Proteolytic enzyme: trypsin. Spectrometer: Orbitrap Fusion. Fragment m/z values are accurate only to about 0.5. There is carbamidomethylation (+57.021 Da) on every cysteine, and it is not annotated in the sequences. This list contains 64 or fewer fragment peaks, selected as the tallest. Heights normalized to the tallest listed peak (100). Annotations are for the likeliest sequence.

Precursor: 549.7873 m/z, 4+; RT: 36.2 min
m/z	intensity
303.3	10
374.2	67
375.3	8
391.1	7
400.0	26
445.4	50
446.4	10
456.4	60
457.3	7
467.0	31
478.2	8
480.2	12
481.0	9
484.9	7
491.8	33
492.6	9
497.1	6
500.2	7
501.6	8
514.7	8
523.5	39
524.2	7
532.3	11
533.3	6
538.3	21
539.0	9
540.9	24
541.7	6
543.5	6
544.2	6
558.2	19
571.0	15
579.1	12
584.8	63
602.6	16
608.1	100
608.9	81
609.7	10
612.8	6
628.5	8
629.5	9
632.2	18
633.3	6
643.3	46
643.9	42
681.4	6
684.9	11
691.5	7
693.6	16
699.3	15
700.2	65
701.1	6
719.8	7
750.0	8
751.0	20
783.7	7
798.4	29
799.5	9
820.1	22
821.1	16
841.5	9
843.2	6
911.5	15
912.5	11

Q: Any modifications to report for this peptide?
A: The answer is no.

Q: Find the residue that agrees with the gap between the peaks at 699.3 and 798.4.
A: They sit 99.1 apart, and that matches valine (V) (residue mass 99.1).

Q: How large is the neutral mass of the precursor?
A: The neutral mass is 2195.120 Da, from (m/z − 1.00728) × 4.

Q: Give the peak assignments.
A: y2 at 303.3, y3 at 374.2, y4 at 445.4, y5 at 558.2, y6 at 629.5, y10 2+ at 544.2, y11 2+ at 608.1, y12 2+ at 643.3, y13 2+ at 700.2, y16 2+ at 841.5, b7 at 699.3, b8 at 798.4, b9 at 911.5, b10 2+ at 491.8, b14 2+ at 719.8, b16 2+ at 820.1, b5-H2O at 497.1, b7-H2O at 681.4, y3 iso1 at 375.3, y4 iso1 at 446.4, b8 iso1 at 799.5

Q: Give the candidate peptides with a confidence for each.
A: QADAELAVIAQQEAEALAAQR, very high

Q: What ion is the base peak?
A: m/z 608.1 corresponds to y11 2+, i.e. the last 11 residues (QQEAEALAAQR), charge 2+.